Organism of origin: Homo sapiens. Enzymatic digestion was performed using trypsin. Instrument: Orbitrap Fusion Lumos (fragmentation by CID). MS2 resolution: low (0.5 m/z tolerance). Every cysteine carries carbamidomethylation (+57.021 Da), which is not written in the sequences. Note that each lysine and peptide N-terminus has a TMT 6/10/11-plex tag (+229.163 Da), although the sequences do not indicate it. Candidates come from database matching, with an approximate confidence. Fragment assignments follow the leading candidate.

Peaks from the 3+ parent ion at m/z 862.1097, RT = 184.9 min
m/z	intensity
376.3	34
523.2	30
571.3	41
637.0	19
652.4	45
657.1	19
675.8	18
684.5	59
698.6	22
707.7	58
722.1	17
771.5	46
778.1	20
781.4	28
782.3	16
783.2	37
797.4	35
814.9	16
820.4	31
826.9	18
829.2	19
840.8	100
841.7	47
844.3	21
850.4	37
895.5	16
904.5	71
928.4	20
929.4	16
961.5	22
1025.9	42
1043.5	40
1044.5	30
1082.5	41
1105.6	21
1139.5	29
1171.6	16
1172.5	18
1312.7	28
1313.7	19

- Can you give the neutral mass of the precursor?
  2583.307 Da, calculated as (m/z − 1.00728) × 3.

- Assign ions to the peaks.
  376.3 → y1
523.2 → y2
652.4 → y3
781.4 → y4
928.4 → y5
1043.5 → y6
1171.6 → y7
637.0 → y8^2
571.3 → b3
684.5 → b4
1312.7 → b10
657.1 → b10^2
707.7 → b11^2
829.2 → b13^2
698.6 → b11-H2O^2
771.5 → b5 or b12^2
782.3 → y4 13C
1044.5 → y6 13C
1313.7 → b10 13C

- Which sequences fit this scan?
  ELVLSSPEDLTQDFEEM(+15.99)K (99%)

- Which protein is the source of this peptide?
  Microtubule-associated protein 1A (MAP1A, P78559), residues 522 to 539.

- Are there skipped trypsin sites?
  No.

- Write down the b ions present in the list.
  b3, b4, b10, b11 and b13.